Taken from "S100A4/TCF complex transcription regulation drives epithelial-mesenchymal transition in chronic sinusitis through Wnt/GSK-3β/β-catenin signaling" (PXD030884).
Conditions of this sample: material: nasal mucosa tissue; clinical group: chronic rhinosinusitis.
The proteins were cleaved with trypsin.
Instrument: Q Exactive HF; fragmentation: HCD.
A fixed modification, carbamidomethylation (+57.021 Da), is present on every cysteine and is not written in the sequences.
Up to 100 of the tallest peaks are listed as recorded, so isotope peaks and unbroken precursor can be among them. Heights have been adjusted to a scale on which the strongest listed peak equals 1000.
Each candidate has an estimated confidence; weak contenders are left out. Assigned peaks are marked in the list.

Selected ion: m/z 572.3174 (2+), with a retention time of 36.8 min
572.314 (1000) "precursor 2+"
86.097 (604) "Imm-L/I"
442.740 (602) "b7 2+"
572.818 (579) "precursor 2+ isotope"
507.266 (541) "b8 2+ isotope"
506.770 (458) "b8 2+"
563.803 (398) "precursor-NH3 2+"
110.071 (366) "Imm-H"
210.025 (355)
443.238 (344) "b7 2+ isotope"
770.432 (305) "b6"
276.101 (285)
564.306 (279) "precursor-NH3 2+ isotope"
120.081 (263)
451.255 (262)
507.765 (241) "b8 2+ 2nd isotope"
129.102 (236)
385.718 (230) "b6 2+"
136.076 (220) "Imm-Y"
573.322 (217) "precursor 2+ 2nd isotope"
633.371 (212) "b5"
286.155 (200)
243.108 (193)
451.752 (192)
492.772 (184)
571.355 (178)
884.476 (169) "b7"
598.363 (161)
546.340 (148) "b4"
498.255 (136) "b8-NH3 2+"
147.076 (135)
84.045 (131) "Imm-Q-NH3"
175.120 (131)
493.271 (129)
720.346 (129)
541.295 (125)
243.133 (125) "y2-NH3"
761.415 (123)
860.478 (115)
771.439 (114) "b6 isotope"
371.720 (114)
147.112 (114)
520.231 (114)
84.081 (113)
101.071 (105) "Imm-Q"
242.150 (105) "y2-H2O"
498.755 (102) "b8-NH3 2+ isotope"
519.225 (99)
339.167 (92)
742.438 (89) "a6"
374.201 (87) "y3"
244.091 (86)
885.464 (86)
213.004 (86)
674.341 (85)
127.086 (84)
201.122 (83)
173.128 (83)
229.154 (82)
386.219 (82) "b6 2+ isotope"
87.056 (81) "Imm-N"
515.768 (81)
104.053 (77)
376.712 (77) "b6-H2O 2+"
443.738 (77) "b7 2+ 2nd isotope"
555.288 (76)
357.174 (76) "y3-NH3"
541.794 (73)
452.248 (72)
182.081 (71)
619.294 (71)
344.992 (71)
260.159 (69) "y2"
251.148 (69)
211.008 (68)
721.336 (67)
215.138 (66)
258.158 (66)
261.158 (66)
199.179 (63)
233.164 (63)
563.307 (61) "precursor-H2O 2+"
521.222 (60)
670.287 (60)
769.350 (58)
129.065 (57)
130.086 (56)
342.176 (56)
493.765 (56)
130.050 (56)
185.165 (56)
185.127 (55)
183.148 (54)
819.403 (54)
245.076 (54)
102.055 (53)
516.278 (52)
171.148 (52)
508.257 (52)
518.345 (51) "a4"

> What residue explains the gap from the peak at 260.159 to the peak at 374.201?
The peaks are 114.042 apart, matching asparagine (N) with residue mass 114.043.

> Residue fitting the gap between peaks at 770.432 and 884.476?
The observed gap, 114.044, agrees with the residue mass of asparagine (N), 114.043.

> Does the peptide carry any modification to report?
No modifications to list.

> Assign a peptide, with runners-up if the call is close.
1. RLYLSHNQL, probability 0.95

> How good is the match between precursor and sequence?
Expected m/z 572.3171; deviation +0.5 ppm.

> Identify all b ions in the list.
b4, b5, b6, b7 and b8.